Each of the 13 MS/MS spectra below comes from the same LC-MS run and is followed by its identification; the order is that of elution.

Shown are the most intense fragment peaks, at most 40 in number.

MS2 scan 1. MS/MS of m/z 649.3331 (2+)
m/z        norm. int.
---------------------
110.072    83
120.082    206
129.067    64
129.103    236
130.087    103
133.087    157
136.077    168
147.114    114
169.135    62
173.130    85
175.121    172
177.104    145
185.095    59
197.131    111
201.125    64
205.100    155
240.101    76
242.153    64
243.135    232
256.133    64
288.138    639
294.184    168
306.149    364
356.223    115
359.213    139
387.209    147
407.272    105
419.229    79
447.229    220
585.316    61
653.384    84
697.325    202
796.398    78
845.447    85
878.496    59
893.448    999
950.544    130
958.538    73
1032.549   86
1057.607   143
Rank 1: GFTVPVYDQSGK
How sure: 99%
Modifications: none
Chemical formula: C59H88N14O19
Precursor error: +12.8 ppm
Backbone bonds with an ion: 7 of 11
Measured neutral mass: 1296.652 Da
Matched peaks: 120.082 imm F | 129.103 y1-H2O+ | 130.087 y1-NH3+ | 136.077 imm Y | 147.114 y1+ | 169.135 int. VP-CO | 173.130 int. TV-CO | 177.104 a2+ | 197.131 int. VP | 201.125 int. TV | 205.100 b2+ | 288.138 b3-H2O+ | 306.149 b3+ | 387.209 b4-H2O+ | 419.229 y4+ | 447.229 y8++ | 697.325 y6+ | 796.398 y7+ | 893.448 y8+

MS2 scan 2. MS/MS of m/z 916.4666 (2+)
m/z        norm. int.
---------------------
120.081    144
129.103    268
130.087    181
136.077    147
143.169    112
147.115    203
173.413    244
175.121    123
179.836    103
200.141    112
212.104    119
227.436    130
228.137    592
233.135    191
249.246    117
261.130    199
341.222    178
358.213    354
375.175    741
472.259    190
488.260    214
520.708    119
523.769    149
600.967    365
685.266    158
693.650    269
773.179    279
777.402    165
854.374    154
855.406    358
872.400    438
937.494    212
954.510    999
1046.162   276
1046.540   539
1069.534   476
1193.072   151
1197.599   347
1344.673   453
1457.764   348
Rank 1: VQM[Oxidation]IFQDPANSLNPNK
How sure: 99%
Modifications: oxidation on M3
Chemical formula: C79H126N22O26S
Precursor error: +13.8 ppm
Backbone bonds with an ion: 9 of 15
Measured neutral mass: 1830.919 Da
Matched peaks: 120.081 imm F | 129.103 y1-H2O+ | 130.087 y1-NH3+ | 147.115 y1+ | 200.141 a2+ | 212.104 int. NP | 228.137 b2+ | 233.135 int. M[Oxidation]I-CO | 261.130 int. M[Oxidation]I | 358.213 y3+ | 375.175 b3+ | 472.259 y4+ | 488.260 b4+ | 937.494 y9-NH3+ | 954.510 y9+ | 1069.534 y10+ | 1197.599 y11+ | 1344.673 y12+ | 1457.764 y13+

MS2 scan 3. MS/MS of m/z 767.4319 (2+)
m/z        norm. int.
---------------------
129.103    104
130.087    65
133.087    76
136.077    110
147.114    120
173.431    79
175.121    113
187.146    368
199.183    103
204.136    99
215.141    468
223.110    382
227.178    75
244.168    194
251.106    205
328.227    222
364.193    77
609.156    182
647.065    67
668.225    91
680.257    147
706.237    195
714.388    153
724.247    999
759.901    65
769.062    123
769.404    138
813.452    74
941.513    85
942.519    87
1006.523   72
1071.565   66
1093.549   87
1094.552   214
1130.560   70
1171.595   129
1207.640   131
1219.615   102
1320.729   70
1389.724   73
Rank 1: TIIISSSADDLAVTK
How sure: 90%
Modifications: none
Chemical formula: C66H116N16O25
Precursor error: +12.7 ppm
Backbone bonds with an ion: 5 of 14
Measured neutral mass: 1532.849 Da
Matched peaks: 129.103 y1-H2O+ | 130.087 y1-NH3+ | 147.114 y1+ | 187.146 a2+ | 215.141 b2+ | 328.227 b3+ | 1006.523 y10+ | 1093.549 y11+

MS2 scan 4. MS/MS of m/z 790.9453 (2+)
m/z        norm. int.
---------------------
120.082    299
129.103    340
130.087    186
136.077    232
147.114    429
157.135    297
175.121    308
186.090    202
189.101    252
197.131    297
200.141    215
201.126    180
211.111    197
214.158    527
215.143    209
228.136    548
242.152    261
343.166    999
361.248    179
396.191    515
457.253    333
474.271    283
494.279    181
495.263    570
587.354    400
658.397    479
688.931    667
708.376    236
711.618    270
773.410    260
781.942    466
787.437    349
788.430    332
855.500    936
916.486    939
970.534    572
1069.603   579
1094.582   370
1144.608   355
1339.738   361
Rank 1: QLGNVVDPQEIIQK
How sure: 90%
Modifications: none
Chemical formula: C69H117N19O23
Precursor error: +12.1 ppm
Backbone bonds with an ion: 5 of 13
Measured neutral mass: 1579.876 Da
Matched peaks: 129.103 y1-H2O+ | 130.087 y1-NH3+ | 147.114 y1+ | 214.158 a2+ | 242.152 b2+ | 396.191 b4-NH3+ | 494.279 b5-H2O+ | 495.263 b5-NH3+ | 708.376 b7-H2O+ | 781.942 prec-H2O++ | 855.500 y7+ | 970.534 y8+ | 1069.603 y9+ | 1339.738 y12+

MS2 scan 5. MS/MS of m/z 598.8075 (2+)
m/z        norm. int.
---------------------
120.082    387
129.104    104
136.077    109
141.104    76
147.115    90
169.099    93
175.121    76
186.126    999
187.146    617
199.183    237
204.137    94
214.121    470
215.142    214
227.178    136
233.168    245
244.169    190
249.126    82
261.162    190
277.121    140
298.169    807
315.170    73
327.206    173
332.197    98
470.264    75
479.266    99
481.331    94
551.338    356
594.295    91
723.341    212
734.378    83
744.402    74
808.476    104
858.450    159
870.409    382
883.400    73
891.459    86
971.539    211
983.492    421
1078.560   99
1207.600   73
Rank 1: NVLFEDFQGK
How sure: 99%
Modifications: none
Chemical formula: C55H81N13O17
Precursor error: +10.9 ppm
Backbone bonds with an ion: 8 of 9
Measured neutral mass: 1195.600 Da
Matched peaks: 120.082 imm F | 129.104 y1-H2O+ | 147.115 y1+ | 186.126 a2+ | 204.137 y2+ | 214.121 b2+ | 233.168 int. LF-CO | 249.126 int. FE-CO | 261.162 int. LF | 277.121 int. FE | 315.170 y3-NH3+ | 327.206 b3+ | 332.197 y3+ | 479.266 y4+ | 594.295 y5+ | 723.341 y6+ | 870.409 y7+ | 983.492 y8+

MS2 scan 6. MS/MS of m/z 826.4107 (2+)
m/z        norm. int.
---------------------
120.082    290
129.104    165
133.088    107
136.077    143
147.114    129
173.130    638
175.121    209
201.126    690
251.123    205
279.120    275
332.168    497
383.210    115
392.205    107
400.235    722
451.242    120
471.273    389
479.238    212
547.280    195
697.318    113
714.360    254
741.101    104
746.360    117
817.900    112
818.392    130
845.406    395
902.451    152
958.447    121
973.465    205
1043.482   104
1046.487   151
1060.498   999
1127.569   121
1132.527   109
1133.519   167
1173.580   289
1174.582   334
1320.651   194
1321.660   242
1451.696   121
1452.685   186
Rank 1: TVMFISQMNEAPGAR
How sure: 99%
Modifications: none
Chemical formula: C70H114N20O22S2
Precursor error: +12.7 ppm
Backbone bonds with an ion: 10 of 14
Measured neutral mass: 1650.807 Da
Matched peaks: 120.082 imm F | 173.130 a2+ | 175.121 y1+ | 201.126 b2+ | 251.123 int. MF-CO | 279.120 int. MF | 332.168 b3+ | 383.210 y4-NH3+ | 392.205 int. MFI | 400.235 y4+ | 451.242 a4+ | 471.273 y5+ | 479.238 b4+ | 714.360 y7+ | 817.900 prec-NH3++ | 845.406 y8+ | 973.465 y9+ | 1060.498 y10+ | 1173.580 y11+ | 1174.582 y11+ M+1 | 1320.651 y12+ | 1321.660 y12+ M+1 | 1451.696 y13+

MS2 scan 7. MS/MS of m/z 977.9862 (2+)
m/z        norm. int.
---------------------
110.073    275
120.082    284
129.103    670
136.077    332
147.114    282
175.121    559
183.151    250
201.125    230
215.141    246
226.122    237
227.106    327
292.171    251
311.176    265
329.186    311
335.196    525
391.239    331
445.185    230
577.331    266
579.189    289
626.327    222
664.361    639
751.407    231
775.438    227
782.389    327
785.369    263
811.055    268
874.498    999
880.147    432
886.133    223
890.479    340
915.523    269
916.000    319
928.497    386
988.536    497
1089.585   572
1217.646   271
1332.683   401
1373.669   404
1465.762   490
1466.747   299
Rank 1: LSQFM[Oxidation]DQTNPLSEISTK
How sure: 99%
Modifications: oxidation on M5
Chemical formula: C83H135N21O31S
Precursor error: +11.5 ppm
Backbone bonds with an ion: 11 of 16
Measured neutral mass: 1953.958 Da
Matched peaks: 120.082 imm F | 129.103 y1-H2O+ | 147.114 y1+ | 201.125 b2+ | 311.176 b3-H2O+ | 329.186 b3+ | 335.196 y3+ | 577.331 y5+ | 664.361 y6+ | 874.498 y8+ | 988.536 y9+ | 1089.585 y10+ | 1217.646 y11+ | 1332.683 y12+

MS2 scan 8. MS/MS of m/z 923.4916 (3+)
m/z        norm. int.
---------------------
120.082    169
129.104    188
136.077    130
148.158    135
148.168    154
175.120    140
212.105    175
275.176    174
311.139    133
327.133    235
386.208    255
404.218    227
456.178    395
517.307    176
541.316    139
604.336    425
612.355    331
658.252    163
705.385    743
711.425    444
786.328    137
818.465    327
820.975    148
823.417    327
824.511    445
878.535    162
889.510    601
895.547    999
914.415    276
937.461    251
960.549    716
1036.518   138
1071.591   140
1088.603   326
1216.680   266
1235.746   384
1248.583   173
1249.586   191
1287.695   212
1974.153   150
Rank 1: KNNLAAVLAPNDEMAQQAAITSIEQK
How sure: 99%
Modifications: none
Chemical formula: C117H198N34O41S
Precursor error: +12.8 ppm
Backbone bonds with an ion: 16 of 25
Measured neutral mass: 2767.453 Da
Matched peaks: 129.104 y1-H2O+ | 212.105 int. PN | 275.176 y2+ | 327.133 int. PND | 386.208 y3-H2O+ | 404.218 y3+ | 456.178 int. PNDE | 517.307 y4+ | 541.316 b5+ | 604.336 y5+ | 612.355 b6+ | 705.385 y6+ | 711.425 b7+ | 818.465 y7+ | 824.511 b8+ | 889.510 y8+ | 895.547 b9+ | 937.461 y17++ | 960.549 y9+ | 1071.591 y10-NH3+ | 1088.603 y10+ | 1216.680 y11+ | 1287.695 y12+

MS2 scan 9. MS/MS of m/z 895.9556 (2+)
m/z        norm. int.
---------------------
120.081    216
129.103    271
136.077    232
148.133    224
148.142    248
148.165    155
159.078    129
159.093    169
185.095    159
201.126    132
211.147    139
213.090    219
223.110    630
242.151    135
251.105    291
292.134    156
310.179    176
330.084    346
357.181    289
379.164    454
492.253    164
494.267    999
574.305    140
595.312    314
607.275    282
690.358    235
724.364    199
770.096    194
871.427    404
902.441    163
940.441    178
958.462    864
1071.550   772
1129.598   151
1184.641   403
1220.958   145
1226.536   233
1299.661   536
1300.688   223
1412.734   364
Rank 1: SYQLDILSFETPSYK
How sure: 99%
Modifications: none
Chemical formula: C83H123N17O27
Precursor error: +10.7 ppm
Backbone bonds with an ion: 11 of 14
Measured neutral mass: 1789.897 Da
Matched peaks: 120.081 imm F | 129.103 y1-H2O+ | 136.077 imm Y | 185.095 int. PS | 201.126 int. LS | 223.110 a2+ | 242.151 int. QL | 251.105 b2+ | 292.134 int. YQ | 310.179 y2+ | 357.181 int. QLD | 379.164 b3+ | 492.253 b4+ | 494.267 y4+ | 595.312 y5+ | 607.275 b5+ | 724.364 y6+ | 871.427 y7+ | 940.441 y8-H2O+ | 958.462 y8+ | 1071.550 y9+ | 1184.641 y10+ | 1299.661 y11+ | 1412.734 y12+

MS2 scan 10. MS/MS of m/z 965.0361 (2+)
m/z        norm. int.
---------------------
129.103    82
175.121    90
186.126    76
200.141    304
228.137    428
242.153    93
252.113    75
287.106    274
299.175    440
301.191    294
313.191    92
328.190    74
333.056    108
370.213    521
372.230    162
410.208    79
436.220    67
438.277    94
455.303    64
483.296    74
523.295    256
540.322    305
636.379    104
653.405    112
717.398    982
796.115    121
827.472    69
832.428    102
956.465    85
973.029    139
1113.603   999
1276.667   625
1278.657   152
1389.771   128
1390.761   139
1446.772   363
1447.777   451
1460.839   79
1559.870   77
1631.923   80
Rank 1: NIAALGIYPAIDPLASSSR
How sure: 99%
Modifications: none
Chemical formula: C86H141N23O27
Precursor error: +10.8 ppm
Backbone bonds with an ion: 11 of 18
Measured neutral mass: 1928.058 Da
Matched peaks: 175.121 y1+ | 200.141 a2+ | 228.137 b2+ | 242.153 int. ALG | 299.175 b3+ | 313.191 int. AALG | 370.213 b4+ | 436.220 y4+ | 455.303 a5+ | 483.296 b5+ | 523.295 b6-NH3+ | 540.322 b6+ | 636.379 b7-NH3+ | 653.405 b7+ | 717.398 y7+ | 832.428 y8+ | 1113.603 y11+ | 1276.667 y12+ | 1446.772 y14+ | 1447.777 y14+ M+1 | 1559.870 y15+

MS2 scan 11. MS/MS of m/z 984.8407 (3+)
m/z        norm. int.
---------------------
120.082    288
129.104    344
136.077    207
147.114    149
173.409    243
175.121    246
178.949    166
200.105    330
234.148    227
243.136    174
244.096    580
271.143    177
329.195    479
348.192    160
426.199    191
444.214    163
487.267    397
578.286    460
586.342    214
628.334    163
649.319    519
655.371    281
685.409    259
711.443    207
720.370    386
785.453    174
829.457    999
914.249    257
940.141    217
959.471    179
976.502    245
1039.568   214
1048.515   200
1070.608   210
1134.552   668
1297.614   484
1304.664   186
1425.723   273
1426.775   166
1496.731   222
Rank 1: VKLEQIEQAAQAFAQYSAQQAATENSK
How sure: 90%
Modifications: none
Chemical formula: C127H202N36O45
Precursor error: +12.8 ppm
Backbone bonds with an ion: 11 of 26
Measured neutral mass: 2951.500 Da
Matched peaks: 120.082 imm F | 129.104 y1-H2O+ | 136.077 imm Y | 147.114 y1+ | 234.148 y2+ | 271.143 int. QAA | 348.192 y3+ | 578.286 y5+ | 649.319 y6+ | 655.371 b12++ | 711.443 b6+ | 720.370 y7+ | 1048.515 y20-NH3++ | 1134.552 y11+ | 1297.614 y12+ | 1496.731 y14+

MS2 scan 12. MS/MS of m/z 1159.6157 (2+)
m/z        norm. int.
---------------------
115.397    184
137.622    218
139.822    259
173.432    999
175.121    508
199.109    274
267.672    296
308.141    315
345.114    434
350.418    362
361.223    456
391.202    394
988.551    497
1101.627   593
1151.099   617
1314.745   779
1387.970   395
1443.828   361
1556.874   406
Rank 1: TPGYSGAQLENVINEASLLSVR
How sure: 90%
Modifications: none
Chemical formula: C100H164N28O35
Precursor error: +11.0 ppm
Backbone bonds with an ion: 7 of 21
Measured neutral mass: 2317.217 Da
Matched peaks: 175.121 y1+ | 199.109 b2+ | 361.223 y3+ | 988.551 y9+ | 1101.627 y10+ | 1151.099 prec-NH3++ | 1314.745 y12+ | 1556.874 y14+

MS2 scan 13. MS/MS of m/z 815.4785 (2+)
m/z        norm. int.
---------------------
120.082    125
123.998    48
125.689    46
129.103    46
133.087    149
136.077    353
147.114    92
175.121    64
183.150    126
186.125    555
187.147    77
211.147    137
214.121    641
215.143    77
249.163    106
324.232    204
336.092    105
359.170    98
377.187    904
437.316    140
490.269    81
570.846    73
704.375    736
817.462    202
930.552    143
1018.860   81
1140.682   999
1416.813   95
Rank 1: NVYLPLLIPESLMK
How sure: 90%
Modifications: none
Chemical formula: C77H128N16O20S
Precursor error: +13.1 ppm
Backbone bonds with an ion: 7 of 13
Measured neutral mass: 1628.942 Da
Matched peaks: 129.103 y1-H2O+ | 136.077 imm Y | 147.114 y1+ | 183.150 int. LP-CO | 186.125 a2+ | 211.147 int. LP | 214.121 b2+ | 324.232 int. LPL | 377.187 b3+ | 437.316 int. LPLL | 490.269 b4+ | 570.846 y10++ | 704.375 y6+ | 817.462 y7+ | 930.552 y8+ | 1140.682 y10+

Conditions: Digestion of the proteins employed trypsin. Tandem mass spectra were obtained on Orbitrap Fusion by means of HCD fragmentation.